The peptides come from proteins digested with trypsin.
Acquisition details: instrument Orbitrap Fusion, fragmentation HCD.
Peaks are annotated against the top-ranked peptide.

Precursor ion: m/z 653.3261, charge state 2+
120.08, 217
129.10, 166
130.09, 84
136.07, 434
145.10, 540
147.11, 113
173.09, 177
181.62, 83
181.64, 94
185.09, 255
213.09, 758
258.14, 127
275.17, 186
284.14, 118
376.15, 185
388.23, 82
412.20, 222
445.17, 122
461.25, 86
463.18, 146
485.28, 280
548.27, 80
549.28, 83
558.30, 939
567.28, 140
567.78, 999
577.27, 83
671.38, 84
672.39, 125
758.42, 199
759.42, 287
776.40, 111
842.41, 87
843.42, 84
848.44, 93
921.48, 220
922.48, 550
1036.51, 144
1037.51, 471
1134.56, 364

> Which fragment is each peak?
147.11 = y1+ +K, 275.17 = y2+ +Q, 461.25 = y3+ +W, 558.30 = y4+ +P, 758.42 = y6+ +SL, 921.48 = y7+ +Y, 1036.51 = y8+ +D, 567.28 = y9++ +P, 173.09 = b2+ +TA, 129.10 = y1-H2O+, 130.09 = y1-NH3+, 258.14 = y2-NH3+, 145.10 = a2+, 376.15 = internal PDY, 412.20 = internal PWQ, 463.18 = internal PDYS, 136.07 = Imm-Y

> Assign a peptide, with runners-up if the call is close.
TAPDYSLPWQK, probability 0.99

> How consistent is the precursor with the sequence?
With a calculated m/z of 653.3273, the error comes to -1.9 ppm.